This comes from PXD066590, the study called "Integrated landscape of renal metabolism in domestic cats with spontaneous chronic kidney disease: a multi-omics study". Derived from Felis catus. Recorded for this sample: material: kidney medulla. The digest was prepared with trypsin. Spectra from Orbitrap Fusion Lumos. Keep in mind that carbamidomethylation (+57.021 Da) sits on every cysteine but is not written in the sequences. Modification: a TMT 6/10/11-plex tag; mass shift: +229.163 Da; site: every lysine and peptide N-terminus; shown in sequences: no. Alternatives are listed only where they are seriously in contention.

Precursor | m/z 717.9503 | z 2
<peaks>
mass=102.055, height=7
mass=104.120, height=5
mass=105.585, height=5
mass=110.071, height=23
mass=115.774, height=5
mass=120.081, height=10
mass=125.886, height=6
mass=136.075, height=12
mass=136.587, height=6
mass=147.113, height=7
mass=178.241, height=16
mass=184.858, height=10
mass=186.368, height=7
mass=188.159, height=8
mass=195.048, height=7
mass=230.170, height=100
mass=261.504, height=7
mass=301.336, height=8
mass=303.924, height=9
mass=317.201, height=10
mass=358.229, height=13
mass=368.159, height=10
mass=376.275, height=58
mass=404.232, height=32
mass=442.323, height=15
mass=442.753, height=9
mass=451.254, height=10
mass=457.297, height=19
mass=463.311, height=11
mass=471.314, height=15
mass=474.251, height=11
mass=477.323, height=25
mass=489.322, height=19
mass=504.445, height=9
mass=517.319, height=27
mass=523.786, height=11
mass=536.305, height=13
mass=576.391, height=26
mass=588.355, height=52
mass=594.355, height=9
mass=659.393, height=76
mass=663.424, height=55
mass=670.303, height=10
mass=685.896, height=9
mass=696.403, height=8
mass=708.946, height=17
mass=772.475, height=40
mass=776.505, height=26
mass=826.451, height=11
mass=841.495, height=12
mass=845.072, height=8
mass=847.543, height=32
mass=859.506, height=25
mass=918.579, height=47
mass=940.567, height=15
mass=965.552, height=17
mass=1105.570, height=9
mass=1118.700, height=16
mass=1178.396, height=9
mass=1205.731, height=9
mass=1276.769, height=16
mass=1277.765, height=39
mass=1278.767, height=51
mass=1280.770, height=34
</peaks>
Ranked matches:
  SSIAAISVTK (0.99)
Chemical formula: C58[13C]8H117N13[15N]2O19
Theoretical neutral mass: 1433.8859 Da
Bond coverage: 9 of 9
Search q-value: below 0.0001
Precursor neutral mass: 1433.886 Da
Order not shown by the fragments: none
Explained peaks:
230.170	whole tag
659.393	b5
376.275	y1
663.424	y4
588.355	b4
918.579	y7
772.475	b6
404.232	b2
847.543	y6
517.319	b3
776.505	y5
576.391	y3
859.506	b7
477.323	y2
489.322	a3
708.946	parent-H2O^2+
1118.700	y9
940.567	b8-H2O
841.495	b7-H2O
317.201	b1